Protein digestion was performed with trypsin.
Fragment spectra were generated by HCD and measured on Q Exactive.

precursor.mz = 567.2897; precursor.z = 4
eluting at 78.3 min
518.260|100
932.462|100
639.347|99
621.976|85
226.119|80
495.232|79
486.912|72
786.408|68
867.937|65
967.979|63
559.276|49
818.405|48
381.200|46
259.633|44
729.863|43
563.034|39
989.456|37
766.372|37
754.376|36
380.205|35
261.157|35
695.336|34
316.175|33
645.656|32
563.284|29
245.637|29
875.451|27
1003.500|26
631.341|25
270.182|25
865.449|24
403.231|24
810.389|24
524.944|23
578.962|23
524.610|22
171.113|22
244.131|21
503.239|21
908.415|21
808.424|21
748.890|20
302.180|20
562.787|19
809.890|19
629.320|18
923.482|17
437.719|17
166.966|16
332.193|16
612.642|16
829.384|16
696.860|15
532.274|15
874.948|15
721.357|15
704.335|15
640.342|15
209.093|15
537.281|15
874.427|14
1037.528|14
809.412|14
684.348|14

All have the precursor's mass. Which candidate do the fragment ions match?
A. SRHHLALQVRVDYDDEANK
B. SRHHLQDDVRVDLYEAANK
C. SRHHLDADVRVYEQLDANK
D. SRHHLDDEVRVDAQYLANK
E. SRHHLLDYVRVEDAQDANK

Option B, SRHHLQDDVRVDLYEAANK. Matching b and y ions: 13 for A, 33 for B, 13 for C, 13 for D and 17 for E.

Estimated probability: 0.99
Peak identities:
y2-NH3	244.13
b4++	259.63
y2	261.16
b5++	316.18
y3	332.19
b6++	380.21
b3	381.20
y4	403.23
b7++	437.72
b12+++	486.91
b8++	495.23
b4	518.26
b13+++	524.61
b13+++ M+1	524.94
y5	532.27
p-H2O++++	562.79
p-NH3++++	563.03
p-NH3++++ M+1	563.28
b14+++	578.96
b15+++	621.98
y16+++	629.32
b5	631.34
y11++	639.35
b16+++	645.66
y6	695.34
y12++	696.86
b12-NH3++	721.36
b12++	729.86
y13++	754.38
b13++	786.41
y7	808.42
y14-NH3++	809.89
y14-NH3++ M+1	810.39
y14++	818.41
b14++	867.94
b7	874.43
y15++	874.95
y15++ M+1	875.45
b15++	932.46
b16++	967.98
b8	989.46
b17++	1003.50